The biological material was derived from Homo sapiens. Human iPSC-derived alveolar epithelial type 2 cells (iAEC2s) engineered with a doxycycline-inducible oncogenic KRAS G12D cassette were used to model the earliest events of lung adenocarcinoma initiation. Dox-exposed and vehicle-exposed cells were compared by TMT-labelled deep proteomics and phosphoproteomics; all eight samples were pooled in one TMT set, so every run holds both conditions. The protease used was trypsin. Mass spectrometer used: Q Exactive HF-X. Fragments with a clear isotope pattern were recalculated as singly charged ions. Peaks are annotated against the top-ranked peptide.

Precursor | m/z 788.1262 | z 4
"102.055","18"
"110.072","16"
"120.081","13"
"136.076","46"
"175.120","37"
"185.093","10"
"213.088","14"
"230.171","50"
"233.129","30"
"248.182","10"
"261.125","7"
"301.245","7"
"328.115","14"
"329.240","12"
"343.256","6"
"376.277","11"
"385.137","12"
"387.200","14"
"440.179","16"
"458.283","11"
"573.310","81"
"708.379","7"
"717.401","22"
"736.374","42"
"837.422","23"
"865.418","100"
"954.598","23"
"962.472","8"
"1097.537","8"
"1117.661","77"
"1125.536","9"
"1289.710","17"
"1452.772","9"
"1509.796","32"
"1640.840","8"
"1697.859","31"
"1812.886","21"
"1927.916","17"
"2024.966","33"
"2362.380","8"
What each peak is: {"y1": 175.120, "y3": 387.200, "y6": 954.598, "y7": 1117.661, "y9": 1289.710, "y10": 1452.772, "y11": 1509.796, "y12": 1640.840, "y13": 1697.859, "y14": 1812.886, "y15": 1927.916, "y16": 2024.966, "b1": 329.240, "b2": 458.283, "b3": 573.310, "b4": 736.374, "b5": 865.418, "b6": 962.472, "b7": 1125.536, "a1": 301.245, "a4": 708.379, "a5": 837.422, "a7": 1097.537, "internal PD-CO": 185.093, "internal PD": 213.088, "internal PY-CO": 233.129, "internal PY": 261.125, "internal PDD": 328.115, "internal PDDG": 385.137, "imm(E)": 102.055, "imm(Y)": 136.076, "intact tag": 230.171}
Peptide matches:
1. (+229.16)-VEDYEPYPDDGMGYGDYPK(+229.16)LPDR	99%
Chemical formula: C136[13C]8H207N29[15N]2O46S
Precursor error: +0.5 ppm
Intensity explained: 89%
Cleavages seen: 18 of 22
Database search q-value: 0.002
Neutral mass: 3148.476 Da
Order not shown by the fragments: G15-D16, P18-L20, P21-D22